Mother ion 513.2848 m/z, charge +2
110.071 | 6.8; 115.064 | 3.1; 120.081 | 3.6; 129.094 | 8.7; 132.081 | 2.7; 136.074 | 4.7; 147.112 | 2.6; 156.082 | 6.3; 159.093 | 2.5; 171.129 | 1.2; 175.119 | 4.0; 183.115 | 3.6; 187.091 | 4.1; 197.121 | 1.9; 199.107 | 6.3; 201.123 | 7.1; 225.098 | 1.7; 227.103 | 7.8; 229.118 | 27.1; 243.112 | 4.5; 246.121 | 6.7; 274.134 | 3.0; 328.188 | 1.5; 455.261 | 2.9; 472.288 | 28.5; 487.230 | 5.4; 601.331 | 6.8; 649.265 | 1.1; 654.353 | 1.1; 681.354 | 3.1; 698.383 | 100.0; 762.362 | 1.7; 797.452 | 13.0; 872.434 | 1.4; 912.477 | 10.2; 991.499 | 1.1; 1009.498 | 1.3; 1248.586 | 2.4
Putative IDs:
1. IDVPEPTVR: 99%
Mods: none
Elemental formula: C45H76N12O15
Error: -0.3 ppm
Bond coverage: 6 of 8
Neutral mass: 1024.555 Da
Order not fixed by the main ion series: P6-V8
Explained peaks:
- y6, 698.383
- y4, 472.288
- b2, 229.118
- y7, 797.452
- y8, 912.477
- int PE, 227.103
- a2, 201.123
- y5, 601.331
- int PT, 199.107
- y1, 175.119
- y6-NH3, 681.354
- y4-NH3, 455.261
- b3, 328.188

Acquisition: The protease used was trypsin.